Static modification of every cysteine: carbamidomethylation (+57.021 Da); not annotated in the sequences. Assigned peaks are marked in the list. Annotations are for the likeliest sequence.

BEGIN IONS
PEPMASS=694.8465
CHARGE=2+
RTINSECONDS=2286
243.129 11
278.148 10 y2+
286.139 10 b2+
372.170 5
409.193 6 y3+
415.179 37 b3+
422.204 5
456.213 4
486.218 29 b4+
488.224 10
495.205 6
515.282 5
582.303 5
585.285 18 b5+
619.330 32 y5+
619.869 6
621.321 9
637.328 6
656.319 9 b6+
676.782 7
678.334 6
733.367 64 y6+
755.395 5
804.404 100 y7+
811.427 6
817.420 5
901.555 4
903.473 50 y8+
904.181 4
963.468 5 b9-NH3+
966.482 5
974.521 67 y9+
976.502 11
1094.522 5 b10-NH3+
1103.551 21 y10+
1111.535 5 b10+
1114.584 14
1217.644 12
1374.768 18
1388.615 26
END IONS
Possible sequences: {"[Carbamyl]-ELEAVANPIMMK": 0.90}
Chemical formula: C59H101N15O19S2
Calculated monoisotopic mass: 1387.6840 Da
Error: -4.0 ppm
Source protein: Heat shock protein 70 (PDIGIT_LOCUS3499, A0A9W4XRU6)
Protein positions: 597-608
Neutral mass: 1387.678 Da

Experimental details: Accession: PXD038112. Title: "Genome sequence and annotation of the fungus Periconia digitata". Sample from Periconia digitata. Peptides were produced with trypsin as the protease. The data come from timsTOF Pro.